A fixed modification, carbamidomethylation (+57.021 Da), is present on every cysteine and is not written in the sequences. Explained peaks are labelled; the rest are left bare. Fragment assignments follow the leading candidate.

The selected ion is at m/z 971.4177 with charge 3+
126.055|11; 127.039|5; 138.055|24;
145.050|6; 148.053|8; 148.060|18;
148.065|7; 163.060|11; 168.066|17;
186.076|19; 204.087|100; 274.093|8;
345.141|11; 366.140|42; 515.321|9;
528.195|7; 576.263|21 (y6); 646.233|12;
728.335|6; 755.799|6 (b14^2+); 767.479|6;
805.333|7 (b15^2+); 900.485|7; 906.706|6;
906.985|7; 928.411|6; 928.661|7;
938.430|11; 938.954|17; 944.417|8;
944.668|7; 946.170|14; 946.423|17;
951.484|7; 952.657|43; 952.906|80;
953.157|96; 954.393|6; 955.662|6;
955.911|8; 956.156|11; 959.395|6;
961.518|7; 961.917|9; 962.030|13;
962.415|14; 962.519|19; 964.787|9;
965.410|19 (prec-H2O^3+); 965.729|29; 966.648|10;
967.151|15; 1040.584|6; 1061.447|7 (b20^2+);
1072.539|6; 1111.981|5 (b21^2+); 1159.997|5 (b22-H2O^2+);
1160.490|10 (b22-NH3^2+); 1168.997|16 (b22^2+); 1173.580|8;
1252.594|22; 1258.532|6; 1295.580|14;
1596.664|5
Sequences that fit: {"DSENPENAGCHAEVVAQQNATNPQTSSG": "60%"}
Observed mass: 2911.231 Da

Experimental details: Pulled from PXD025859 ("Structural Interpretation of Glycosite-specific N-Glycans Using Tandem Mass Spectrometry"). Sample conditions: organism: Mus musculus; material: brain; treatment: untreated; extract: MAX glycopeptide enrichment. Proteolysis was carried out with trypsin. How were the spectra acquired? On Orbitrap Fusion Lumos, using HCD.